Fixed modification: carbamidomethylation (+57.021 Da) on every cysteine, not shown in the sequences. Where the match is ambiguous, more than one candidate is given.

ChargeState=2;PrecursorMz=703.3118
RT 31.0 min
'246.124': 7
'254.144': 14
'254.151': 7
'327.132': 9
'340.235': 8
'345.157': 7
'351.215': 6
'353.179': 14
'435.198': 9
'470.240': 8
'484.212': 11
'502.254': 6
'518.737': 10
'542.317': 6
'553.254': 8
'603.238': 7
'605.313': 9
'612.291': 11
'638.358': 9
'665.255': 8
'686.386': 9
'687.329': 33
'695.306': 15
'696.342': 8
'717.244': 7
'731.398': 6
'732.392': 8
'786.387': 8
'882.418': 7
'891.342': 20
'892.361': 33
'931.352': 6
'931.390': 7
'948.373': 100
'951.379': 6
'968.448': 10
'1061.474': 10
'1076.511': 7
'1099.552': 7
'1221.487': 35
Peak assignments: 435.198 [y3 +MER], 665.255 [y5 +DD], 891.342 [y7 +PE], 948.373 [y8 +G], 1061.474 [y9 +I], 1221.487 [y10 +C], 345.157 [b3 +AIC], 931.352 [y8-NH3]
Hits:
  AICIGPEDDMER: 99%
Chemical formula: C56H92N16O22S2
Calculated monoisotopic mass: 1404.6014 Da
Error: +5.5 ppm
Bonds covered: 6 of 11
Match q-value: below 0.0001
Protein: PTS system, IIA component (CCNA_00240, A0A0H3C6B5)
Residues: 32-43
Taxon: Caulobacter vibrioides
Measured neutral mass: 1404.609 Da

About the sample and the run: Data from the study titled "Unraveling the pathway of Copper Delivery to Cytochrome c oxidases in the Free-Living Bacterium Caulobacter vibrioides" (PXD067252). The sample originates from Caulobacter vibrioides NA1000. Enzymatic digestion was performed using trypsin. Instrument | timsTOF Pro.